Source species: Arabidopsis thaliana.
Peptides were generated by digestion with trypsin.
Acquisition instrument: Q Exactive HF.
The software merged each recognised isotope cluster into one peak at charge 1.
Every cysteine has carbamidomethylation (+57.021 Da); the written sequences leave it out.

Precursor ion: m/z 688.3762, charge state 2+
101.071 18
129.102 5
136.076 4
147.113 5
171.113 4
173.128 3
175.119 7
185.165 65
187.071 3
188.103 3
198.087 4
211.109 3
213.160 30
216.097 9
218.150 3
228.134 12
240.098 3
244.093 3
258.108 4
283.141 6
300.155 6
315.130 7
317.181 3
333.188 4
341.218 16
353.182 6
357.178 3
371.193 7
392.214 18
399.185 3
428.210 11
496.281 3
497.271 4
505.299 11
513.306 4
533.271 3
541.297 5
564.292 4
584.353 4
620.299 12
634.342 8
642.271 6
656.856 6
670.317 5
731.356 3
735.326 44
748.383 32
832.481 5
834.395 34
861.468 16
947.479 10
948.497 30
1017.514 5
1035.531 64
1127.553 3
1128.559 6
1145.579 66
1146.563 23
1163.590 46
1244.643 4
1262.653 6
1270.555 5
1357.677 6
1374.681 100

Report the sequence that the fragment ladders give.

Precursor m/z 688.3762 at 2+ works out to 1374.738 Da neutral mass.

y series, C-terminal end first, starting from the mass of water plus a proton (19.018):
y1 147.113: +128.095 = K
y2 218.150: +71.037 = A
y4 392.214: +174.064 = possibly S + S
y5 505.299: +113.085 = L/I
y6 634.342: +129.043 = E
y7 748.383: +114.041 = N
y8 861.468: +113.085 = L/I
y9 948.497: +87.029 = S
y10 1035.531: +87.034 = S
y11 1163.590: +128.059 = Q
y12 1262.653: +99.063 = V
Last y -> MH+ (whole peptide): 113.09 = L/I

Starting from a proton (1.007), the b series reads from the N-terminus:
b2 213.160: +212.153 = possibly L/I + V (order not shown)
b3 341.218: +128.058 = Q

Putting the steps together: LVQSSLNEL<174.064>AK. This is not a full sequence. L stands for leucine or isoleucine, which have the same mass.

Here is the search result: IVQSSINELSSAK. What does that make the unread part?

Gap 174.064 -> SS (174.064)
Its calculated mass is 1374.735 Da, and the precursor gives 1374.738.

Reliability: 99%
Identified fragments: 1145.58 = y(11)-18; 185.17 = a(2); 1035.53 = y(10); 1163.59 = y(11); 748.38 = y(7); 213.16 = b(2); 948.50 = y(9); 1146.56 = y(11)-17; 101.07 = imm. Q; 392.21 = y(4); 341.22 = b(3); 861.47 = y(8); 228.13 = internal VQ; 505.30 = y(5); 216.10 = internal QS; 634.34 = y(6); 1262.65 = y(12); 147.11 = y(1); 129.10 = y(1)-18; 1017.51 = y(10)-18; 1244.64 = y(12)-18; 198.09 = internal QS-18; 497.27 = b(5)-18; 731.36 = y(7)-17; 357.18 = internal INE; 244.09 = internal NE; 218.15 = y(2); 188.10 = internal QS-28